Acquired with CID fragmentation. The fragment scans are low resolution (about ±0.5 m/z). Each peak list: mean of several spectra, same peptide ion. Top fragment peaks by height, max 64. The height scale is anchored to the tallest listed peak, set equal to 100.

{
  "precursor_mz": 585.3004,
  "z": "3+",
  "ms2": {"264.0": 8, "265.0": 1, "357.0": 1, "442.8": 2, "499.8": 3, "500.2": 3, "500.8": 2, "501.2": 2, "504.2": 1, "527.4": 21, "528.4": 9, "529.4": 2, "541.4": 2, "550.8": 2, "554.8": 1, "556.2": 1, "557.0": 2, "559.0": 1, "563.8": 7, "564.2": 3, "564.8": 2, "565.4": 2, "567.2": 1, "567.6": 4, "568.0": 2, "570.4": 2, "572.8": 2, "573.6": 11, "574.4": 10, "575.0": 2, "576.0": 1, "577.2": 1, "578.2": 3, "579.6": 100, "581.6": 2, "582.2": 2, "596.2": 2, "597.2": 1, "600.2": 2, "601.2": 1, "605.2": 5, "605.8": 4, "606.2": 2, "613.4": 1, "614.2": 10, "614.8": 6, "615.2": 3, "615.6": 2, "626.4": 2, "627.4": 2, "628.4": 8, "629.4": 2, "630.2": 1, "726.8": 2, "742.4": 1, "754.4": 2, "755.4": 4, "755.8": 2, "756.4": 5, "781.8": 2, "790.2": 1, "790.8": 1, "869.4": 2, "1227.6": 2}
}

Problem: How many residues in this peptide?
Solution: 15 amino acid residues.

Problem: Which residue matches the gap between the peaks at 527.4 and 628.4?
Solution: That is a gap of 101.0, so it matches threonine (T) (residue mass 101.0).

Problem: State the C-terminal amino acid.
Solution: Arginine [R].

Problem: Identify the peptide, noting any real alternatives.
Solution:
1. FHDLIQDEQTPAALR (prob. 0.99)

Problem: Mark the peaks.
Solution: b8++ 499.8, y5 527.4, y5 13C 528.4, b9++ 563.8, p-H2O+++ 579.6, b10++ 614.2, y6 628.4, y6 13C 629.4, y7 756.4, b10 1227.6